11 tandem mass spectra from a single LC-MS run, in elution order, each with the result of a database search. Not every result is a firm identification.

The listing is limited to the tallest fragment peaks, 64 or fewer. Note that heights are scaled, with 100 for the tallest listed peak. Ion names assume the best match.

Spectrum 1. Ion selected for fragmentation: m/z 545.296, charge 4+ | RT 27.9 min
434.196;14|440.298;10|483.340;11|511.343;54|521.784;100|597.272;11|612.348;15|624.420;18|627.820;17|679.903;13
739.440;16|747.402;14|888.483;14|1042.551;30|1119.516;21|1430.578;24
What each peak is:
* 440.30 = b4
* 483.34 = a5
* 511.34 = b5
* 521.78 = y10²⁺
* 624.42 = b6
* 627.82 = y12²⁺
* 739.44 = b7
* 888.48 = y8
* 1042.55 = y10
Likeliest peptide: RLVAAIDGQPDPGGPTVK(cam)DSK
Match probability: 0.30

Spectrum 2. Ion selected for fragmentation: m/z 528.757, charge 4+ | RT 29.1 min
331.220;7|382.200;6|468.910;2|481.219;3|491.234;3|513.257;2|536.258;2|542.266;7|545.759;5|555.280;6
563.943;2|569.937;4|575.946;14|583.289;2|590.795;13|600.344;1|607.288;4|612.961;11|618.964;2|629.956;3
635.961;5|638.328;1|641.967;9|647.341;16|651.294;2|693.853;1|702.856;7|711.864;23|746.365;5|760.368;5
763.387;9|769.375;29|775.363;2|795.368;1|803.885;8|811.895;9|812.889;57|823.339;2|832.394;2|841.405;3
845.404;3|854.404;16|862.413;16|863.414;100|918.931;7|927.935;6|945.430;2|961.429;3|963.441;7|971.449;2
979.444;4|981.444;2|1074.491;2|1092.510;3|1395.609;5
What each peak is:
* 331.22 = y2
* 382.20 = y6²⁺
* 491.23 = y7²⁺
* 513.26 = y12³⁺
* 542.27 = y13³⁺
* 555.28 = y8²⁺
* 575.95 = y14³⁺
* 583.29 = y5-NH3
* 590.80 = y9²⁺
* 618.96 = y15³⁺
* 638.33 = y10-H2O²⁺
* 647.34 = y10²⁺
* 702.86 = y11-H2O²⁺
* 711.86 = y11²⁺
* 746.37 = y6-NH3
* 760.37 = y12-H2O²⁺
* 763.39 = y6
* 769.38 = y12²⁺
* 803.89 = y13-H2O²⁺
* 812.89 = y13²⁺
* 854.40 = y14-H2O²⁺
* 863.41 = y14²⁺
* 918.93 = y15-H2O²⁺
* 927.94 = y15²⁺
* 963.44 = y7-H2O
* 971.45 = y16²⁺
* 981.44 = y7
* 1092.51 = y8-NH3
Likeliest peptide: AVSETSDELAKW(diox)YGPDRR
Match probability: 0.90
Monoisotopic mass: 2110.9920 Da | Intensity explained: 78% | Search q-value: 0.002

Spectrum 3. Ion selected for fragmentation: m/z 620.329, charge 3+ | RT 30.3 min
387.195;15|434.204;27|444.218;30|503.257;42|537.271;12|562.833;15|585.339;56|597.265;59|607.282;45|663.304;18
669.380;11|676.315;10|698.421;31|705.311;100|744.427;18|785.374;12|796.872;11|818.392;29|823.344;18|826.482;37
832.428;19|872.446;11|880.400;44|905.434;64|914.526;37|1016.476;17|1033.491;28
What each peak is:
* 444.22 = y8-H2O²⁺
* 503.26 = y4
* 585.34 = b5
* 698.42 = b6
* 705.31 = y6
* 818.39 = y7
* 826.48 = b7
* 905.43 = y8
* 1016.48 = y9-NH3
* 1033.49 = y9
Likeliest peptide: K(me)QISNLQQSISDAEQR
Match probability: 0.35

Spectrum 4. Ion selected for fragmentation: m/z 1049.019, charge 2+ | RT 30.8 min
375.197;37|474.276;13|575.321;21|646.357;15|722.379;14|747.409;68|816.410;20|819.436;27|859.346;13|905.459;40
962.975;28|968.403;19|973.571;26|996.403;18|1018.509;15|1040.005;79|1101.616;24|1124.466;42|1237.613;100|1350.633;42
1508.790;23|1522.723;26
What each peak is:
* 375.20 = y4
* 474.28 = y5
* 575.32 = y6
* 646.36 = y7
* 747.41 = y8
* 819.44 = y16²⁺
* 859.35 = b9
* 905.46 = y18²⁺
* 962.98 = y19²⁺
* 973.57 = y10
* 996.40 = b10
* 1040.01 = precursor-H2O²⁺
* 1101.62 = y11
* 1124.47 = b11
* 1350.63 = b13
* 1522.72 = b15
Likeliest peptide: TADGDEGGK(fo)HQLITATVNGGK
Match probability: 0.90
Monoisotopic mass: 2096.0134 Da | Intensity explained: 73% | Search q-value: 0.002

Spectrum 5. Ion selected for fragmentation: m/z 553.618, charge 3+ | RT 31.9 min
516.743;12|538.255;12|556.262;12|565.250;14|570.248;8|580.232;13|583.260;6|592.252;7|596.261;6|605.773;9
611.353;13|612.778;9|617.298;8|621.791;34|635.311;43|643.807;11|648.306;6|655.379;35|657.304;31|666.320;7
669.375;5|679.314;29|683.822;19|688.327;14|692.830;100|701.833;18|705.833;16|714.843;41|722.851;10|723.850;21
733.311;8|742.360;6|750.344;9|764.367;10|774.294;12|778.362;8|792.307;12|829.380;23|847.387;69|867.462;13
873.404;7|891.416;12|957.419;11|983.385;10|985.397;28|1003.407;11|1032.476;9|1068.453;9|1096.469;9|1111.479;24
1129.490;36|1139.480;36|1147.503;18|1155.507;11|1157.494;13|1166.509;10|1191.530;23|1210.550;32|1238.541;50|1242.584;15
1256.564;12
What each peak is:
* 596.26 = y12²⁺
* 643.81 = y13-H2O²⁺
* 655.38 = y7
* 679.31 = y14-H2O²⁺
* 688.33 = y14²⁺
* 714.84 = y15-H2O²⁺
* 723.85 = y15²⁺
* 764.37 = y16-H2O²⁺
* 867.46 = y9
* 1191.53 = y12
Likeliest peptide: LVAAIDGQPDPGGPTVK plus an aluminium ion in place of three protons (+23.958 Da), site not determined
Match probability: 0.40

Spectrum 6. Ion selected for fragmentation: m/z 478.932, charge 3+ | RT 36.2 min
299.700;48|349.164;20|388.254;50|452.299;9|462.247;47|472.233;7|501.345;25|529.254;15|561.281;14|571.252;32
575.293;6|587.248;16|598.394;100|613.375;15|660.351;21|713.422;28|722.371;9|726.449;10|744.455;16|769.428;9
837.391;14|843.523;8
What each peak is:
* 299.70 = y6²⁺
* 349.16 = internal-HPGG
* 388.25 = y4
* 462.25 = b5
* 501.35 = y5
* 575.29 = b6
* 587.25 = internal-PGGP(ox)FD
* 598.39 = y6
* 713.42 = y7
* 722.37 = b7
* 837.39 = b8
Likeliest peptide: LHPGGP(ox)FDPLGLAK
Match probability: 0.25
Other possibilities: LHP(ox)GGPFDPLGLAK 0.15

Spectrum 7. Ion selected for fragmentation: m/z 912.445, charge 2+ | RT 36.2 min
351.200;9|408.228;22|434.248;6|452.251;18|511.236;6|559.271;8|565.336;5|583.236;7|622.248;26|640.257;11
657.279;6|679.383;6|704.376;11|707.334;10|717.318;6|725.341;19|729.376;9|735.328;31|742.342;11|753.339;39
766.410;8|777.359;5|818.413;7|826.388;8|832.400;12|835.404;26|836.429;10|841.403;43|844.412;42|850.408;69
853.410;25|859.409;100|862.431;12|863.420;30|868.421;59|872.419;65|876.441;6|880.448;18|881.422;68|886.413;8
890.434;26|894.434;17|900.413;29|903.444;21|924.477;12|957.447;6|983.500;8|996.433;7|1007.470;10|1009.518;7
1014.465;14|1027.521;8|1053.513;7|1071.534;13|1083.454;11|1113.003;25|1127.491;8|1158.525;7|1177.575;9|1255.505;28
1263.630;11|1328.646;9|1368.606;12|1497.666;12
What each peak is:
* 434.25 = y4-H2O
* 452.25 = y4
* 565.34 = y5
* 583.24 = b5
* 622.25 = b6-H2O
* 640.26 = b6
* 679.38 = y7
* 725.34 = a7
* 735.33 = b7-H2O
* 753.34 = b7
* 766.41 = y8
* 900.41 = b8
* 903.44 = precursor-H2O²⁺
* 924.48 = y10
* 1071.53 = y11
* 1127.49 = b11-H2O
Likeliest peptide: SKVEDGIFGTSGGIGFTK, carrying an aluminium ion in place of three protons (+23.958 Da) at an undetermined site
Match probability: 0.40

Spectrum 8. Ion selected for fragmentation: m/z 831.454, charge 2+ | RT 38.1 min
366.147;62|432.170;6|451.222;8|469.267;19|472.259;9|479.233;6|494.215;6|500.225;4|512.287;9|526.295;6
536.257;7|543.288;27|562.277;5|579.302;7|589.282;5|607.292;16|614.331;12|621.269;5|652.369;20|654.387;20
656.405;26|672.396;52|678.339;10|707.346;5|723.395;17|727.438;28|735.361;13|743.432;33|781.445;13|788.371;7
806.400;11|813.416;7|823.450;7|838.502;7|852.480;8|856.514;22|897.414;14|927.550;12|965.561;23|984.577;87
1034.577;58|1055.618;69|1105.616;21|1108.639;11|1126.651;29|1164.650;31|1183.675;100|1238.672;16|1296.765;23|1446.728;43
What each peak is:
* 366.15 = b3
* 469.27 = internal-P(ox)EIL
* 472.26 = b5-CH4SO
* 479.23 = b4
* 536.26 = b5
* 579.30 = a6
* 589.28 = b6-H2O
* 607.29 = b6
* 614.33 = b7-CH4SO
* 654.39 = y6-H2O
* 672.40 = y6
* 678.34 = b7
* 735.36 = b8
* 743.43 = y7
* 788.37 = b9-H2O
* 806.40 = b9
* 838.50 = y8-H2O
* 856.51 = y8
* 927.55 = y9
* 984.58 = y10
* 1055.62 = y11
* 1108.64 = y12-H2O
* 1126.65 = y12
* 1183.68 = y13
* 1296.77 = y14
Likeliest peptide: FAM(ox)LGAAGAIAP(ox)EILGK
Match probability: 0.70

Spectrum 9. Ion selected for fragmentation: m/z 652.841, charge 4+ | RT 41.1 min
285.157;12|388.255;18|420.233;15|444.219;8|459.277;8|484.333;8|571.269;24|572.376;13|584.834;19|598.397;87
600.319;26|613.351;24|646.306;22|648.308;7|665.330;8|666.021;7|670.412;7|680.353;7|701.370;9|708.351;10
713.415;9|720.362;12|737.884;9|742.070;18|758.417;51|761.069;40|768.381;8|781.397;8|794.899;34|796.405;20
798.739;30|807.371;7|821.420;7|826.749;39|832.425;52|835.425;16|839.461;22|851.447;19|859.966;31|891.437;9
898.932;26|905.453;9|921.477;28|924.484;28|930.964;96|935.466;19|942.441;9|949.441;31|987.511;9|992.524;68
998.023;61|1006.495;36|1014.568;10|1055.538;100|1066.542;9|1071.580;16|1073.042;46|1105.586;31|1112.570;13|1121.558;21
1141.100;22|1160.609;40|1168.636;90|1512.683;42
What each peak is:
* 285.16 = internal-NGL
* 388.26 = y4
* 598.40 = y6
* 713.42 = y7
* 798.74 = y22³⁺
* 821.42 = b23³⁺
* 832.43 = y23³⁺
* 851.45 = y16-NH3²⁺
* 859.97 = y16²⁺
* 924.48 = y17²⁺
* 998.02 = y18²⁺
* 1014.57 = y10
* 1055.54 = y19²⁺
* 1071.58 = y11
* 1168.64 = y12
Likeliest peptide: ITNGLDFEDKLH(cam)PGGPFDPLGLAK
Match probability: 0.35
Other possibilities: ITNGLDFEDK(cam)LHPGGPFDPLGLAK 0.35

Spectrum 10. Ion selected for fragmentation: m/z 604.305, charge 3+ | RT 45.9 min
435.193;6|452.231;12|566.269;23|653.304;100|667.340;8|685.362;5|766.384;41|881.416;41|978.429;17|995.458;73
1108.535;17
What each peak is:
* 435.19 = y3-NH3
* 452.23 = y3
* 566.27 = y4
* 653.30 = y5
* 685.36 = b7-H2O
* 766.38 = y6
* 881.42 = y7
* 978.43 = y8-NH3
* 995.46 = y8
* 1108.54 = y9
Likeliest peptide: NSVISTTLNDLSNW(kyn)SR
Match probability: 0.40

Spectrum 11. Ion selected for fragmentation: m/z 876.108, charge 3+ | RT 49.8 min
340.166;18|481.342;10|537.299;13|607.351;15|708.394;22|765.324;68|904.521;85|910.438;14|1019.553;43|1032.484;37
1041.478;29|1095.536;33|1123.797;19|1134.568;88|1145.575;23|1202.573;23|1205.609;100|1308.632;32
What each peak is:
* 340.17 = internal-PGGQ
* 607.35 = y5
* 708.39 = y6
* 904.52 = y8
* 1019.55 = y9
* 1041.48 = b9
* 1134.57 = y10
* 1205.61 = y11
* 1308.63 = b12
Likeliest peptide: LYPGGQYFDPLGLADDPVTFAELK
Match probability: 0.90
Monoisotopic mass: 2625.3003 Da | Intensity explained: 64% | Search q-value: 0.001

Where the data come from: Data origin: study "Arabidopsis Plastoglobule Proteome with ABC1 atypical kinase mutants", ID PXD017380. The sample under study is from Arabidopsis thaliana. Sample conditions: strain: Col-0; time: 2.5 weeks growth; medium: soil, 16 hour photoperiod. Digested with trypsin. The instrument used was Q Exactive.